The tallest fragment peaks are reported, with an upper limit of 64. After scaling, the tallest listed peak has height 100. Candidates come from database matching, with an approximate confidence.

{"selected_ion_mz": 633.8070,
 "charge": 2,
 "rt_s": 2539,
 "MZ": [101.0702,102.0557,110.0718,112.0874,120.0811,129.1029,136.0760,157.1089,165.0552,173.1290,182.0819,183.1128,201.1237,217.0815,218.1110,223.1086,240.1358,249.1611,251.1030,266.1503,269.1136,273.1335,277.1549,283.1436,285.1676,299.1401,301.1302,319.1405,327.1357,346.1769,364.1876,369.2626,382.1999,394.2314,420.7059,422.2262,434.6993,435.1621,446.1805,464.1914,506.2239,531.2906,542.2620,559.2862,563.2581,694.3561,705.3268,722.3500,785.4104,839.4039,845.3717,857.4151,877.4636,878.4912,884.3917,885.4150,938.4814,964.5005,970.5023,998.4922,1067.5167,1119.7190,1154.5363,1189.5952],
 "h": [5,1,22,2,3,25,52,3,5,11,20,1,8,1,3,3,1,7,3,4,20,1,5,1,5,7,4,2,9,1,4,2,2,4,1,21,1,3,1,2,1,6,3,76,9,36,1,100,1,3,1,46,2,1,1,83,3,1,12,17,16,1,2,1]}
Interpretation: RQHHYYLSY (99%)
Calculated mass: 1265.5942 Da; Bond coverage: 7 of 8; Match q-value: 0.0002
Peaks accounted for: Q immonium (101.0702) | H immonium (110.0718) | R-NH3 immonium (112.0874) | Y immonium (136.0760) | int. LS-CO (173.1290) | y1+ (182.0819) | int. LS-H2O (183.1128) | int. LS (201.1237) | int. YL-CO (249.1611) | y2-H2O+ (251.1030) | y2+ (269.1136) | int. HY-CO (273.1335) | int. YL (277.1549) | b2+ (285.1676) | int. YY-CO (299.1401) | int. HY (301.1302) | int. YY (327.1357) | y3-H2O+ (364.1876) | y3+ (382.1999) | a3+ (394.2314) | b3+ (422.2262) | b6-NH3++ (434.6993) | int. HYY (464.1914) | a4+ (531.2906) | b4-NH3+ (542.2620) | b4+ (559.2862) | a5+ (694.3561) | b5-NH3+ (705.3268) | b5+ (722.3500) | a6+ (857.4151) | b6+ (885.4150) | a7+ (970.5023) | b7+ (998.4922) | b8-H2O+ (1067.5167)

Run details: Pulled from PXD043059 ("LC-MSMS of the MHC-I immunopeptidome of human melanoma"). The sample derives from Homo sapiens. Digestion protocol: none (no protease). Acquisition instrument: orbitrap.